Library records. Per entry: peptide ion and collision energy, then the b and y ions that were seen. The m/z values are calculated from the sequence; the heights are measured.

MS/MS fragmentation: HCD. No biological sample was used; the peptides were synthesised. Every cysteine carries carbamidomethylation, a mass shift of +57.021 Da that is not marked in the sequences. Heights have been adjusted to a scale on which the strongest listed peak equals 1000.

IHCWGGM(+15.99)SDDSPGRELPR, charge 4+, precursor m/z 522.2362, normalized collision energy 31
  858.339=23 [b7]
  745.339=30 [y14++]
  716.828=44 [y13++]
  711.303=323 [b6]
  688.317=64 [y12++]
  654.282=38 [b5]
  637.942=5 [b17+++]
  614.799=1000 [y11++]
  597.260=21 [b4]
  571.283=333 [y10++]
  513.770=452 [y9++]
  497.228=15 [y14+++]
  478.221=64 [y13+++]
  459.214=14 [y12+++]
  456.257=578 [y8++]
  429.673=22 [b7++]
  412.741=165 [y7++]
  411.181=118 [b3]
  385.256=40 [y3]
  364.214=18 [y6++]
  356.155=44 [b6++]
  327.644=24 [b5++]
  272.172=39 [y2]
  251.150=161 [b2]
  175.119=33 [y1]

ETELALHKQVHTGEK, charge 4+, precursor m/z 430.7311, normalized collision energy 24
  926.505=4 [y8]
  798.410=7 [y7]
  745.410=4 [y13++]
  680.888=41 [y12++]
  670.352=7 [y6]
  624.346=98 [y11++]
  588.828=58 [y10++]
  571.283=22 [y5]
  544.261=11 [b5]
  532.286=145 [y9++]
  530.958=70 [y14+++]
  525.271=31 [b14+++]
  497.276=369 [y13+++]
  463.756=68 [y8++]
  454.261=657 [y12+++]
  434.225=58 [y4]
  416.567=1000 [y11+++]
  399.709=16 [y7++]
  392.888=226 [y10+++]
  355.193=86 [y9+++]
  335.680=4 [y6++]
  333.177=20 [y3]
  309.507=9 [y8+++]
  286.145=15 [y5++]
  231.098=31 [b2]
  217.616=11 [y4++]
  147.113=39 [y1]

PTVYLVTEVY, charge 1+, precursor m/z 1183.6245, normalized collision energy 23
  1002.551=1000 [b9]
  903.482=619 [b8]
  886.456=28 [y7]
  774.440=203 [b7]
  723.392=26 [y6]
  673.392=519 [b6]
  574.324=223 [b5]
  511.240=8 [y4]
  461.239=63 [b4]
  298.176=26 [b3]

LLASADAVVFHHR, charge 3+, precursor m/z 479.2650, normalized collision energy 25
  865.479=25 [y7]
  794.442=44 [y6]
  695.374=109 [y5]
  661.852=204 [y12++]
  605.310=1000 [y11++]
  596.305=193 [y4]
  569.791=245 [y10++]
  526.275=65 [y9++]
  490.757=26 [y8++]
  449.237=49 [y3]
  433.243=56 [y7++]
  312.178=72 [y2]
  298.213=27 [b3]
  227.175=255 [b2]
  225.122=13 [y3++]
  175.119=57 [y1]

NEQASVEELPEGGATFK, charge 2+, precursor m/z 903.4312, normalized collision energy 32
  1562.770=12 [y15]
  1434.711=125 [y14]
  1363.674=222 [y13]
  1276.642=124 [y12]
  1177.573=314 [y11]
  1048.531=151 [y10]
  1000.458=6 [b9]
  919.488=225 [y9]
  887.374=14 [b8]
  806.404=1000 [y8]
  758.332=14 [b7]
  709.352=37 [y7]
  629.289=20 [b6]
  580.309=221 [y6]
  530.221=44 [b5]
  523.287=59 [y5]
  466.266=48 [y4]
  443.188=175 [b4]
  403.706=6 [y8++]
  395.229=93 [y3]
  372.151=405 [b3]
  294.181=53 [y2]
  244.093=215 [b2]
  147.113=33 [y1]

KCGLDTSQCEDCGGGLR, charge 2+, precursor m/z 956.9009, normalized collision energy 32
  1784.700=59 [y16]
  1624.669=231 [y15]
  1567.648=49 [y14]
  1454.563=353 [y13]
  1454.534=353 [b12]
  1339.536=677 [y12]
  1294.504=247 [b11]
  1238.489=466 [y11]
  1179.477=60 [b10]
  1151.457=266 [y10]
  1023.398=600 [y9]
  892.853=314 [y16++]
  890.404=197 [b8]
  863.368=273 [y8]
  762.345=133 [b7]
  734.325=324 [y7]
  675.313=185 [b6]
  619.298=1000 [y6]
  574.265=804 [b5]
  459.267=219 [y5]
  402.246=59 [y4]
  345.224=42 [y3]
  289.133=368 [b2]
  288.203=41 [y2]
  175.119=283 [y1]

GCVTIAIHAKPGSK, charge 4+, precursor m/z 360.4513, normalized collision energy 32
  908.531=105 [y9]
  837.494=74 [y8]
  724.410=335 [y7]
  587.351=406 [y6]
  561.835=81 [y11++]
  516.314=209 [y5]
  511.311=145 [y10++]
  454.769=416 [y9++]
  419.251=189 [y8++]
  418.175=23 [b4]
  388.219=620 [y4]
  362.709=1000 [y7++]
  294.179=31 [y6++]
  291.166=49 [y3]
  242.142=27 [y7+++]
  234.145=74 [y2]
  218.059=331 [b2]
  194.613=41 [y4++]
  147.113=236 [y1]